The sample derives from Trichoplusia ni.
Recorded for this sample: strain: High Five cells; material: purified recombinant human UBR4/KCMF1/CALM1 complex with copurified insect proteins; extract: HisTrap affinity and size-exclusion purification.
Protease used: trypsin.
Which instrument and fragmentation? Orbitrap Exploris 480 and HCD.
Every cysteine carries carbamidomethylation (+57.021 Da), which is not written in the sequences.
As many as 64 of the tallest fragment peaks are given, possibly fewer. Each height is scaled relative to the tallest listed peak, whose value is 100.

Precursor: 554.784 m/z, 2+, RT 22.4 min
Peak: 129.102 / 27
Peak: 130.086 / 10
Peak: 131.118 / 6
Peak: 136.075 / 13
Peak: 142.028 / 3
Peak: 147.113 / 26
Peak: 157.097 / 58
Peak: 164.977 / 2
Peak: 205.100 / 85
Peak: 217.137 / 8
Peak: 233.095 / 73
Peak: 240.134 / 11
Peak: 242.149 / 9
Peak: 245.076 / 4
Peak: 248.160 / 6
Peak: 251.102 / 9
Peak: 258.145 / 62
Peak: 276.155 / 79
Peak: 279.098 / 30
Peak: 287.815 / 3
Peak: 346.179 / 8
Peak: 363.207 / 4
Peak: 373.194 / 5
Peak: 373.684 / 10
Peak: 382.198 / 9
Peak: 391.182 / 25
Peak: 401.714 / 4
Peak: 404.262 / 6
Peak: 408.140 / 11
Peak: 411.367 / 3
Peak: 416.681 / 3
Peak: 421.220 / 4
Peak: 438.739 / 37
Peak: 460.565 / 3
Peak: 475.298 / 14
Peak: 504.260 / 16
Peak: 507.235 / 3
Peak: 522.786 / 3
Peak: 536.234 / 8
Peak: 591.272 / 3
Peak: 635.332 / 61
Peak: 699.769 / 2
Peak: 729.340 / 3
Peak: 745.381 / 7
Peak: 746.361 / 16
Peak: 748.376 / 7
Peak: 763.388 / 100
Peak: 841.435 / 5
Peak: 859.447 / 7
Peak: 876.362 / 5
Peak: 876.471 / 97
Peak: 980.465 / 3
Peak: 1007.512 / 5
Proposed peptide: TMIQCARTK
Est. probability: 99%
Mods: only the fixed ones
Elemental formula: C44H81N15O14S2
Matched intensity: 62%
Bonds covered: 8 of 8
Protein's organism: Trichoplusia ni
Order not fixed by the main ion series: none
Matched peaks: 129.10 y1-H2O, 130.09 y1-NH3, 147.11 y1, 205.10 a2, 233.10 b2, 242.15 int(IQ), 248.16 y2, 346.18 b3, 373.19 y6-H2O^2, 373.68 y6-NH3^2, 382.20 y6^2, 404.26 y3, 438.74 y7^2, 475.30 y4, 504.26 y8^2, 635.33 y5, 745.38 y6-H2O, 746.36 y6-NH3, 763.39 y6, 859.45 y7-NH3, 876.47 y7, 1007.51 y8